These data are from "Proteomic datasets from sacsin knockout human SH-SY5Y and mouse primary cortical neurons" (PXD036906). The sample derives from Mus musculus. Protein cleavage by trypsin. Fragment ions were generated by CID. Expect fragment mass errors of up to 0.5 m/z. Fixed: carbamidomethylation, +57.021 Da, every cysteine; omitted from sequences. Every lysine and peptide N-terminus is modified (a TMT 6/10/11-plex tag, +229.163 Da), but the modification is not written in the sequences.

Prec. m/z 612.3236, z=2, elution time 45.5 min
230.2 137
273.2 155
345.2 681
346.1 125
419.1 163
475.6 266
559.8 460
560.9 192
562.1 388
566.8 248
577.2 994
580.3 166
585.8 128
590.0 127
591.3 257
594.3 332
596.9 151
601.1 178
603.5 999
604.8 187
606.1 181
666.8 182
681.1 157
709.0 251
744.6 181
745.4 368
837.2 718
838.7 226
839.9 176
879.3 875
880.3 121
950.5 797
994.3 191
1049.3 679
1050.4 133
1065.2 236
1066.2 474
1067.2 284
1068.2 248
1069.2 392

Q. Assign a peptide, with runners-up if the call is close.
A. DGCFQLVR - 99%

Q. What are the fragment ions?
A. [(879.3, "y7"), (345.2, "b1"), (562.1, "b3"), (709.0, "b4"), (837.2, "b5"), (950.5, "b6"), (1049.3, "b7"), (681.1, "a4"), (603.5, "p-H2O^2"), (880.3, "y7+i"), (1050.4, "b7+i")]

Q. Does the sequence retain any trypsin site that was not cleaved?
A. None present.